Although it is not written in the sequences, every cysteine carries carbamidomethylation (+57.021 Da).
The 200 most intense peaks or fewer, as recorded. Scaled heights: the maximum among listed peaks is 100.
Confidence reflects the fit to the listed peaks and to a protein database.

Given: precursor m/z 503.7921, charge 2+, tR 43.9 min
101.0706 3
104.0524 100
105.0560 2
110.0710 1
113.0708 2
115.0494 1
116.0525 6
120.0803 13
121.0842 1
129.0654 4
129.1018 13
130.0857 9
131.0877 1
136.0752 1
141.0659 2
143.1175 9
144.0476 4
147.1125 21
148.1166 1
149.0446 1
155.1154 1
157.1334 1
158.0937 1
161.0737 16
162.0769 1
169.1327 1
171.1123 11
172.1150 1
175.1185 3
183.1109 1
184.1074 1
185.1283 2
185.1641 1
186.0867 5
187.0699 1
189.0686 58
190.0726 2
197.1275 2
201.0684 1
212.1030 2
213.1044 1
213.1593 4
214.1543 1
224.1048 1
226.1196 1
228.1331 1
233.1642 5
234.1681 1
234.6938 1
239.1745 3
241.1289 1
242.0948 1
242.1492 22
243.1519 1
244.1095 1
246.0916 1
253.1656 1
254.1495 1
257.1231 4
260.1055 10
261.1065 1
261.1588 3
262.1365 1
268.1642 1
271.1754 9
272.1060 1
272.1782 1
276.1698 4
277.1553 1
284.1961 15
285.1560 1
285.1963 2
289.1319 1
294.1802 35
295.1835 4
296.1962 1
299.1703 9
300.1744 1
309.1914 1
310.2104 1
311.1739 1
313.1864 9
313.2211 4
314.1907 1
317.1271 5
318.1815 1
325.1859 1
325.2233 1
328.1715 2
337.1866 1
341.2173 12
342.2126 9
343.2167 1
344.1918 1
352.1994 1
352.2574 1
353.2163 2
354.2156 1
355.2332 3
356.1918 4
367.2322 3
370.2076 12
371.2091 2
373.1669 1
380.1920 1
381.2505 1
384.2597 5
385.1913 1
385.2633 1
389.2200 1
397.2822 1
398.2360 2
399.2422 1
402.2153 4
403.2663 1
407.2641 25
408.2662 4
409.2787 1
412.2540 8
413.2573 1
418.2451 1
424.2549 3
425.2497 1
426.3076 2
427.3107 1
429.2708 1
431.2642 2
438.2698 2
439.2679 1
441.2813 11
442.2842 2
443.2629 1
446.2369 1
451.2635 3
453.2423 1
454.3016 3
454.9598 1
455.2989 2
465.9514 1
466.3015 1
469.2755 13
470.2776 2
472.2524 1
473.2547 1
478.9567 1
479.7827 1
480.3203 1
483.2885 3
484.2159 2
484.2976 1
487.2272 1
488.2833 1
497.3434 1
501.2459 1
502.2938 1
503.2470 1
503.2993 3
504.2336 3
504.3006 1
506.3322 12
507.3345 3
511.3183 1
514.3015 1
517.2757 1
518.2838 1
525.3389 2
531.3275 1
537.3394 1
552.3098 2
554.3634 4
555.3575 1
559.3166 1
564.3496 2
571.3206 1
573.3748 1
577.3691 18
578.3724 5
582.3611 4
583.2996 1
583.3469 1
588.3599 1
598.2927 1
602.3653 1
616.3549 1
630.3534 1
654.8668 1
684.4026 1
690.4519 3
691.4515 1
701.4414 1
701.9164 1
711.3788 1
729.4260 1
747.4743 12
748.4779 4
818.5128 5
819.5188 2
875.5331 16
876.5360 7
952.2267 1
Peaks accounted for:
101.0706,int. GA-CO
104.0524,Imm-M
105.0560,Imm-M M+1
120.0803,Imm-F
121.0842,Imm-F M+1
129.0654,int. GA
129.1018,y1-H2O
130.0857,y1-NH3
131.0877,y1-NH3 M+1
143.1175,int. GI-CO
147.1125,y1
148.1166,y1 M+1
157.1334,int. IA-CO
161.0737,a2
162.0769,a2 M+1
171.1123,int. GI
172.1150,int. GI M+1
185.1283,int. IA
185.1641,int. VL-CO
186.0867,int. GAG
189.0686,b2
190.0726,b2 M+1
213.1593,int. VL
233.1642,int. LF-CO
234.1681,int. LF-CO M+1
242.0948,b3-H2O
242.1492,int. AGI
243.1519,int. AGI M+1
260.1055,b3
261.1065,b3 M+1
261.1588,int. LF
276.1698,y2-H2O
277.1553,y2-NH3
284.1961,int. IAV
285.1963,int. IAV M+1
289.1319,a4
294.1802,y2
295.1835,y2 M+1
299.1703,int. GAGI
300.1744,int. GAGI M+1
313.1864,int. AGIA
314.1907,int. AGIA M+1
317.1271,b4
341.2173,int. GIAV
397.2822,int. IAVL
407.2641,y3
408.2662,y3 M+1
431.2642,int. AVLF
438.2698,y9++
473.2547,a6
501.2459,b6
506.3322,y4
507.3345,y4 M+1
577.3691,y5
578.3724,y5 M+1
690.4519,y6
691.4515,y6 M+1
747.4743,y7
748.4779,y7 M+1
818.5128,y8
819.5188,y8 M+1
875.5331,y9
876.5360,y9 M+1
Peptide: MGAGIAVLFK
Reliability: 99%
Next best: none
Modifications: none
Formula: C47H79N11O11S
Calculated mass: 1005.5681 Da
Precursor error: +1.5 ppm
Matched intensity: 70%
Bond coverage: 9 of 9
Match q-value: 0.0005
Protein: ADP-ribose glycohydrolase OARD1 (OARD1, Q9Y530)
Measured neutral mass: 1005.570 Da
Order not shown by the fragments: none

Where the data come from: The sample analysed here came from Homo sapiens. Proteins were digested with trypsin. Mass spectrometer: LTQ Orbitrap Velos. Fragmentation method: HCD.